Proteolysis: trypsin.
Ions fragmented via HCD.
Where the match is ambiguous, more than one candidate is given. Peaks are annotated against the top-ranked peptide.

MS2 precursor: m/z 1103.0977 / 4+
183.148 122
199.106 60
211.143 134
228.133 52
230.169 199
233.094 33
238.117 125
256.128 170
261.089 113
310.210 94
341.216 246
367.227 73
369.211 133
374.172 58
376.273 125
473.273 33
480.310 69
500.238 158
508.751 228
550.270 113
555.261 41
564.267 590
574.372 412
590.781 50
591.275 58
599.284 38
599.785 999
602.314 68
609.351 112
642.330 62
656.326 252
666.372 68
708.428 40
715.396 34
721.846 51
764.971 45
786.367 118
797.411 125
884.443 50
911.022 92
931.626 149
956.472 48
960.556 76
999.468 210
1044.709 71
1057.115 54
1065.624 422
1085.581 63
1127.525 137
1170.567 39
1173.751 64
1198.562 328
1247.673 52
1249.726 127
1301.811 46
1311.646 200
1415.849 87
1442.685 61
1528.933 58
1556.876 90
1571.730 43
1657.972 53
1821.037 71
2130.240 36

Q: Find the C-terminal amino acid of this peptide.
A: That is lysine (K).

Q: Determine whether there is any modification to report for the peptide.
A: Yes, it is modified: a TMT 6/10/11-plex tag on the N-terminus, a TMT 6/10/11-plex tag on K30 and a TMT 6/10/11-plex tag on K33.

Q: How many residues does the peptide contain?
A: 33 residues.

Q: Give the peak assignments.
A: int LP-CO = 183.148 | int PT = 199.106 | int LP = 211.143 | int LN = 228.133 | intact tag = 230.169 | int ME-CO = 233.094 | int PTG-H2O = 238.117 | int PTG = 256.128 | int ME = 261.089 | int PIV = 310.210 | int LNL = 341.216 | b1 = 367.227 | int LPTG = 369.211 | int IME = 374.172 | y1 = 376.273 | int PIVY = 473.273 | b2 = 480.310 | b7²⁺ = 500.238 | b8-H2O²⁺ = 555.261 | b8²⁺ = 564.267 | y3 = 574.372 | b9-H2O²⁺ = 590.781 | b9-NH3²⁺ = 591.275 | b9²⁺ = 599.785 | int PIVYE = 602.314 | b3 = 609.351 | b10²⁺ = 656.326 | b4 = 666.372 | y8²⁺ = 708.428 | int PIVYEL = 715.396 | b11²⁺ = 721.846 | y9²⁺ = 764.971 | b12²⁺ = 786.367 | b5 = 797.411 | b6 = 884.443 | y11²⁺ = 911.022 | y4 = 931.626 | b15²⁺ = 956.472 | y12²⁺ = 960.556 | b7 = 999.468 | y5 = 1044.709 | y14-NH3²⁺ = 1057.115 | y14²⁺ = 1065.624 | b8 = 1127.525 | a9 = 1170.567 | y6 = 1173.751 | b9 = 1198.562 | y18²⁺ = 1249.726 | y7 = 1301.811 | b10 = 1311.646 | y8 = 1415.849 | b11 = 1442.685 | y9 = 1528.933 | b12 = 1571.730 | y10 = 1657.972 | y11 = 1821.037 | y14 = 2130.240

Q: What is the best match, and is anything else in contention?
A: {"(tmt)-HLEGMSDQAIMELNLPTGIPIVYELNQELK(tmt)PTK(tmt)": "99%"}